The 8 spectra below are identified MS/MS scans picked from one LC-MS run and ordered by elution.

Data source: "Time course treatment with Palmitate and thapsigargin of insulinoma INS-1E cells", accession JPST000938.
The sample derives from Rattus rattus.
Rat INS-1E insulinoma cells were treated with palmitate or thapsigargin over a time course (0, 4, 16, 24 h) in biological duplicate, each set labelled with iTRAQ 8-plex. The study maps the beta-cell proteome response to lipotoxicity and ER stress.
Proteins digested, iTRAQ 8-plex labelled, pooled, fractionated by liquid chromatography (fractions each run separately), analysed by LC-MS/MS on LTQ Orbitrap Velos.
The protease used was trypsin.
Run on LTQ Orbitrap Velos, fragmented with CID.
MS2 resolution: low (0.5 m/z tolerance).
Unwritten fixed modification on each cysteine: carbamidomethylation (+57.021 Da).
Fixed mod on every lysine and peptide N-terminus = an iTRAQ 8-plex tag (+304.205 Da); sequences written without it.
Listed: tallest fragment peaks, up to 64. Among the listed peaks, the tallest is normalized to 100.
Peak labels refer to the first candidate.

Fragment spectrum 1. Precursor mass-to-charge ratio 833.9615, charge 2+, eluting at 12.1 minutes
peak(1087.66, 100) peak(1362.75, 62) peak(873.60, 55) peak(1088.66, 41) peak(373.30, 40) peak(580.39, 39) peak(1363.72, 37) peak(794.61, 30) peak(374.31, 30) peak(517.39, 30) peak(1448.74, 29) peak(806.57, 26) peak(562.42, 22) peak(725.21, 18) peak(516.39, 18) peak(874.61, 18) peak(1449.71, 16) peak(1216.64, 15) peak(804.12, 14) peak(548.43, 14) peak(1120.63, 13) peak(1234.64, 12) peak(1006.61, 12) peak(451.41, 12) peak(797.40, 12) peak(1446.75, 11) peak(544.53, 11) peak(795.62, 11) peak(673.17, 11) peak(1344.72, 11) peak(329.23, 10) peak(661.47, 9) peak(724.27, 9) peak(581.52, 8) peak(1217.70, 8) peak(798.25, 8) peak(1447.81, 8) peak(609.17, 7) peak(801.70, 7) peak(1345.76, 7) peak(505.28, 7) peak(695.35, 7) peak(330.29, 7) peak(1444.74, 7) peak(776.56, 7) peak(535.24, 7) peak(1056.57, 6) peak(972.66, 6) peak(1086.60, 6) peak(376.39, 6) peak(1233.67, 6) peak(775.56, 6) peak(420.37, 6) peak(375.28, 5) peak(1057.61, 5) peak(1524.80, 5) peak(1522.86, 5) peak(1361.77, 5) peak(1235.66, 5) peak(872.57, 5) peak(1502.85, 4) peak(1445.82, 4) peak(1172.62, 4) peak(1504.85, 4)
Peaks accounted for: 451.41 is y1 +K, 580.39 is y2 +E, 695.35 is y3 +D, 794.61 is y4 +V, 1006.61 is y6 +PD, 376.39 is b1 +A, 505.28 is b2 +E, 661.47 is b3 +R, 873.60 is b5 +PD, 972.66 is b6 +V, 1087.66 is b7 +D, 544.53 is b7^2+, 1216.64 is b8 +E, 562.42 is y2-H2O, 776.56 is y4-H2O, 581.52 is y2 M+1, 795.62 is y4 M+1, 874.61 is b5 M+1, 1088.66 is b7 M+1, 1217.70 is b8 M+1
Top hit: AERPDVDEK
Probability: 99%
Other contenders: none close

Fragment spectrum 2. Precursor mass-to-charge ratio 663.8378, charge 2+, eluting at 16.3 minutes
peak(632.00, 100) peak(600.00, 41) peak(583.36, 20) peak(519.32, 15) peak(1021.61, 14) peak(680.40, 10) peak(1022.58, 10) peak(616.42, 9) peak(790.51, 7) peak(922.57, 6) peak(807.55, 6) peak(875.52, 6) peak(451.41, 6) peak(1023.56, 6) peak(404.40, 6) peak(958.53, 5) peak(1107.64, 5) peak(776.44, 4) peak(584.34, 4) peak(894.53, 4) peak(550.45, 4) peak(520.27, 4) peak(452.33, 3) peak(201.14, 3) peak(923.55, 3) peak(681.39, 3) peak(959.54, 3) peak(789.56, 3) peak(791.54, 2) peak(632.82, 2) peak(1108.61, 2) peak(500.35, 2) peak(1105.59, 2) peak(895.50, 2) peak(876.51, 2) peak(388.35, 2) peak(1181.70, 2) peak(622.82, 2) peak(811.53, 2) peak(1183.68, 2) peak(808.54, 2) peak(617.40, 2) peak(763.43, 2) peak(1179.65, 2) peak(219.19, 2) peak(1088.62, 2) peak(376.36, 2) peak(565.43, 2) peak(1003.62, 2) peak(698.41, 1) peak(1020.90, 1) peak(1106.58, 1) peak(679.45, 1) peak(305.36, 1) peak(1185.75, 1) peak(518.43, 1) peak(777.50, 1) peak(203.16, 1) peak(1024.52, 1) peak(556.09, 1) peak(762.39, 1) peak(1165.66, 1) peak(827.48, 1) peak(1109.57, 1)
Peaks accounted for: 500.35 is y4, 875.52 is y7 +IDM[+15.9949], 680.40 is b3 +M[+15.9949]ID, 681.39 is b3 M+1, 876.51 is y7 M+1
Top hit: M[+15.9949]IDM[+15.9949]PVER
Probability: 90%
Other contenders: none close

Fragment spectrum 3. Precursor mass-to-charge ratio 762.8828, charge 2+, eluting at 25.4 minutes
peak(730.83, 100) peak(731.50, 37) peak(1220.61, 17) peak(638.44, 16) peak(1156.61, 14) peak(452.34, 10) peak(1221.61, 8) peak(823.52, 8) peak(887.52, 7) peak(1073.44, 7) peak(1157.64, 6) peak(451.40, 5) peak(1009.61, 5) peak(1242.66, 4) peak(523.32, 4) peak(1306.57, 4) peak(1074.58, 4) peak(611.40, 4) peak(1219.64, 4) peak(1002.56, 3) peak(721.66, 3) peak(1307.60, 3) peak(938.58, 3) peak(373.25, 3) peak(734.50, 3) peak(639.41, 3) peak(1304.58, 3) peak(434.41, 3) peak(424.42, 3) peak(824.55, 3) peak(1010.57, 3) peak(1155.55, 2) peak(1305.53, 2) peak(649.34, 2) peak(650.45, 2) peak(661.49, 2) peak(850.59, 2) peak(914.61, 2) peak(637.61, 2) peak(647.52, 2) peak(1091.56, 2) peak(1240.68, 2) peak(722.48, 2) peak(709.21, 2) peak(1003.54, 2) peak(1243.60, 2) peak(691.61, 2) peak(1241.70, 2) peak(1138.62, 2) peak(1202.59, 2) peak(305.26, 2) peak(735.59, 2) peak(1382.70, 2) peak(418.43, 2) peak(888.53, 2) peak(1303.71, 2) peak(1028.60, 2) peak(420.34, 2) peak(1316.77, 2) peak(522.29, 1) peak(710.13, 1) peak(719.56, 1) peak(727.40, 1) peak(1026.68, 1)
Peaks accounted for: 451.40 is y1 +K, 611.40 is y2 +C, 887.52 is y4 +M[+15.9949]E, 1002.56 is y5 +D, 452.34 is b1 +F, 523.32 is b2 +A, 638.44 is b3 +D, 914.61 is b5 +M[+15.9949]E, 434.41 is y1-NH3, 424.42 is a1, 639.41 is b3 M+1, 888.53 is y4 M+1, 1003.54 is y5 M+1
Top hit: FADM[+15.9949]ECK
Probability: 90%
Other contenders: none close

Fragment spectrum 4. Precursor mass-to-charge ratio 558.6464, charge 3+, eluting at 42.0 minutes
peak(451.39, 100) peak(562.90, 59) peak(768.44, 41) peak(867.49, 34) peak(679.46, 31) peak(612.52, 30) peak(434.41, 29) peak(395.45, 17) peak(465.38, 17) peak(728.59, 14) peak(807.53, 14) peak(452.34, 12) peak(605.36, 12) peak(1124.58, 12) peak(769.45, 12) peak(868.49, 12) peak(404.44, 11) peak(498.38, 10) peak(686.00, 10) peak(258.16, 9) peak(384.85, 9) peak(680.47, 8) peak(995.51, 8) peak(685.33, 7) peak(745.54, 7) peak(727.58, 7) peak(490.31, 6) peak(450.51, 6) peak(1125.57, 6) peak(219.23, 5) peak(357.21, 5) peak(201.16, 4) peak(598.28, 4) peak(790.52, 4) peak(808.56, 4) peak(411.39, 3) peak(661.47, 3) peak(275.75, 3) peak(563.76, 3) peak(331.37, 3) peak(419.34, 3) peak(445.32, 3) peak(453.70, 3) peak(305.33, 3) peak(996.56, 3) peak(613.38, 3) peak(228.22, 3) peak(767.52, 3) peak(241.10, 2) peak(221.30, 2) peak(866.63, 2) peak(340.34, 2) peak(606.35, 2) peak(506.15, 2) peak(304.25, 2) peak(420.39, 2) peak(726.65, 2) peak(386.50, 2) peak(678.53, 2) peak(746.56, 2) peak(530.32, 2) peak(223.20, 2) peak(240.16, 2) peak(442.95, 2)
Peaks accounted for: 451.39 is y1 +K, 275.75 is y2^2+ +V, 679.46 is y3 +E, 340.34 is y3^2+, 807.53 is y4 +Q, 404.44 is y4^2+, 419.34 is b1 +N, 490.31 is b2 +A, 605.36 is b3 +D, 768.44 is b4 +Y, 384.85 is b4^2+, 867.49 is b5 +V, 434.41 is b5^2+, 995.51 is b6 +Q, 498.38 is b6^2+, 1124.58 is b7 +E, 562.90 is b7^2+, 612.52 is b8^2+ +V, 661.47 is y3-H2O, 790.52 is y4-NH3, 395.45 is y4-H2O^2+, 452.34 is y1 M+1, 606.35 is b3 M+1, 680.47 is y3 M+1, 769.45 is b4 M+1, 808.56 is y4 M+1, 868.49 is b5 M+1, 996.56 is b6 M+1, 1125.57 is b7 M+1
Top hit: NADYVQEVK
Probability: 99%
Other contenders: none close

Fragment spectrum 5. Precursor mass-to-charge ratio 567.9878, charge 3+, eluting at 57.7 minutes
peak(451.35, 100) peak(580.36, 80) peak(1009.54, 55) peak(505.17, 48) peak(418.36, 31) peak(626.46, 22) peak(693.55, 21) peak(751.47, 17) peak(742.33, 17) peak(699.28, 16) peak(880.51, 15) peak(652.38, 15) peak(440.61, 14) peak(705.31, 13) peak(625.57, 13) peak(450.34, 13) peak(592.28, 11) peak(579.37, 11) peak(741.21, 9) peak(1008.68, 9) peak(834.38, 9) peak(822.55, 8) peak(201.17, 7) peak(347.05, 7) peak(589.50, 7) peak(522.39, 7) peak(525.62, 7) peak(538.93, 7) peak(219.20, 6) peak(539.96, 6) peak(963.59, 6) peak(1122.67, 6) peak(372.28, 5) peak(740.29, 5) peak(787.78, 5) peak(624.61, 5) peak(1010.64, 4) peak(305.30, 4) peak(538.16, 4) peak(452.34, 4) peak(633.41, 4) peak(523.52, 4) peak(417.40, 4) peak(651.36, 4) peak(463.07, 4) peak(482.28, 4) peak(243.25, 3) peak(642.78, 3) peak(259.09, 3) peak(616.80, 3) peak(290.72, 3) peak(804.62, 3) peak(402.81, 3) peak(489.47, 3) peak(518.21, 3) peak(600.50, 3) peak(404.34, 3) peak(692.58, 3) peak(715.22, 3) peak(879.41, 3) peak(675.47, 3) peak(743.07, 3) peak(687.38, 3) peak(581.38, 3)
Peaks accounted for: 451.35 is y1 +K, 580.36 is y2 +E, 290.72 is y2^2+, 693.55 is y3 +L, 822.55 is y4 +E, 642.78 is y8^2+, 418.36 is b1 +I, 652.38 is b3 +SM[+15.9949], 751.47 is b4 +V, 880.51 is b5 +E, 440.61 is b5^2+, 1009.54 is b6 +E, 505.17 is b6^2+, 1122.67 is b7 +L, 626.46 is b8^2+ +E, 675.47 is y3-H2O, 452.34 is y1 M+1, 581.38 is y2 M+1, 1010.64 is b6 M+1
Top hit: ISM[+15.9949]VEELEK
Probability: 99%
Other contenders: none close

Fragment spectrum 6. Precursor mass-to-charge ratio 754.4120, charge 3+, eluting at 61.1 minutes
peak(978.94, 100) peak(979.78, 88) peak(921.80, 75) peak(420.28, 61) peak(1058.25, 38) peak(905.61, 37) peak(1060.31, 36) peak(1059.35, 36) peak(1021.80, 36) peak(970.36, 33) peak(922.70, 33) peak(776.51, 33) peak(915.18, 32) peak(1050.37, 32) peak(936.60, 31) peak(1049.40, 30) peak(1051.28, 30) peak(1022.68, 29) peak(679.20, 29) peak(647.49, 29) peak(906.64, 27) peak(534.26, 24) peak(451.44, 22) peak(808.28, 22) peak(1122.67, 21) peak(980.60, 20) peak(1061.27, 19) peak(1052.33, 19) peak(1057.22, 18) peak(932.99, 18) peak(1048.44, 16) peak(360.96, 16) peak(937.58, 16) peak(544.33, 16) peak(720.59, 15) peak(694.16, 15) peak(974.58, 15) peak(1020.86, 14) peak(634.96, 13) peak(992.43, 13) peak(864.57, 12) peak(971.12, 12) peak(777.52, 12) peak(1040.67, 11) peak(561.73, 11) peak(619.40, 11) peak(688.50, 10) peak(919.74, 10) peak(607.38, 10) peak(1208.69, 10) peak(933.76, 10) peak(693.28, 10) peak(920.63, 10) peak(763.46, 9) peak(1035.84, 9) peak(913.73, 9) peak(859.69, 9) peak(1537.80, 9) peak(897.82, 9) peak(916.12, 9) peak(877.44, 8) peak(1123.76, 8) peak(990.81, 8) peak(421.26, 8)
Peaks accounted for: 451.44 is y1 +K, 607.38 is y2 +R, 720.59 is y3 +L, 360.96 is y3^2+, 936.60 is y5 +SE, 1035.84 is y6 +V, 1122.67 is y7 +S, 679.20 is y9^2+ +SF, 808.28 is y11^2+ +EE, 864.57 is y12^2+ +L, 921.80 is y13^2+ +N, 420.28 is b1 +D, 534.26 is b2 +N, 647.49 is b3 +L, 776.51 is b4 +E, 905.61 is b5 +E, 992.43 is b6 +S, 974.58 is b6-H2O, 619.40 is a3, 421.26 is b1 M+1, 777.52 is b4 M+1, 906.64 is b5 M+1, 937.58 is y5 M+1, 1123.76 is y7 M+1
Top hit: DNLEESFSVSELRK
Probability: 99%
Other contenders: none close

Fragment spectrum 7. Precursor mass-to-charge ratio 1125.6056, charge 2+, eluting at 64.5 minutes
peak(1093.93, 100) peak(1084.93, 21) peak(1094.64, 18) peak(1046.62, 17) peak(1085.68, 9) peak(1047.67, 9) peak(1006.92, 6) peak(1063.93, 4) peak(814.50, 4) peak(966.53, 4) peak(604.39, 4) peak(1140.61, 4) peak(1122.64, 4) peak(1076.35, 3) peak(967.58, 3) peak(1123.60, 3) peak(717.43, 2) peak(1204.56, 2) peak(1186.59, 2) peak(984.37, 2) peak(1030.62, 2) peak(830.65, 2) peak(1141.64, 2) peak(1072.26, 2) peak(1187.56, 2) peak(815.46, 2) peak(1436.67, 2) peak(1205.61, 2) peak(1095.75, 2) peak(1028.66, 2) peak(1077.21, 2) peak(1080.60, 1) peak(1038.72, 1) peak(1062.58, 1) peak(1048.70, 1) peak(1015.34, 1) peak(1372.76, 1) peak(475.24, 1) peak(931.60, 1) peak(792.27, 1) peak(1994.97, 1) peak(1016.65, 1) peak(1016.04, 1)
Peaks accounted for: 814.50 is y7, 1204.56 is y10 +M[+15.9949]SR, 604.39 is b3 +GLE, 830.65 is b5 +IL, 931.60 is b6 +T, 1046.62 is b7 +D, 1186.59 is y10-H2O, 1028.66 is b7-H2O, 815.46 is y7 M+1, 1047.67 is b7 M+1, 1205.61 is y10 M+1
Top hit: GLEILTDM[+15.9949]SRPVQLSDR
Probability: 90%
Other contenders: none close

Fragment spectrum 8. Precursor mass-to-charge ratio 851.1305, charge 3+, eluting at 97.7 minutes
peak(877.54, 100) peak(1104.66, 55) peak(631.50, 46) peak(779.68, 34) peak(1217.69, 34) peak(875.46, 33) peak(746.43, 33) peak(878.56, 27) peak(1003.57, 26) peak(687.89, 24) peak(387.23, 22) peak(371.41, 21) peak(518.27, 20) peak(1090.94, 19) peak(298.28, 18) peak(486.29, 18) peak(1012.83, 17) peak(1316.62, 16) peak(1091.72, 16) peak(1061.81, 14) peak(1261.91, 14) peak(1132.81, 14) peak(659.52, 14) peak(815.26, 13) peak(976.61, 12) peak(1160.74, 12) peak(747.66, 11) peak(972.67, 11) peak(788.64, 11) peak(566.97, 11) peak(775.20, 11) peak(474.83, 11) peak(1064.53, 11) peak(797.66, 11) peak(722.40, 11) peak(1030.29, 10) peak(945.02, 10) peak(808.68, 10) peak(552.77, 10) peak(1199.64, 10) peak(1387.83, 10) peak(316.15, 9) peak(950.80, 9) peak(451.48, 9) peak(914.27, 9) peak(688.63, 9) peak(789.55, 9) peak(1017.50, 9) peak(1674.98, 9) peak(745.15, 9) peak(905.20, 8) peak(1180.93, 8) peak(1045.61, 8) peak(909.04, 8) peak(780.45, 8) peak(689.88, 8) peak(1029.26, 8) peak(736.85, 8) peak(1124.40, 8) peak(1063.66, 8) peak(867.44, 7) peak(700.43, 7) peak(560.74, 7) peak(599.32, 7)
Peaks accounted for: 371.41 is y3 +PVR, 877.54 is y7, 976.61 is y8 +V, 1063.66 is y9 +S, 1061.81 is b7, 1132.81 is b8 +A, 566.97 is b8^2+, 1261.91 is b9 +E, 631.50 is b9^2+, 687.89 is b10^2+ +L, 745.15 is b11^2+ +N, 788.64 is b12^2+ +S, 1674.98 is b13 +V, 1045.61 is y9-H2O, 1160.74 is y10-NH3, 914.27 is y16-H2O^2+, 779.68 is b12-H2O^2+, 878.56 is y7 M+1
Top hit: AM[+15.9949]LAQLLAELNSVPDFFPVR
Probability: 90%
Other contenders: none close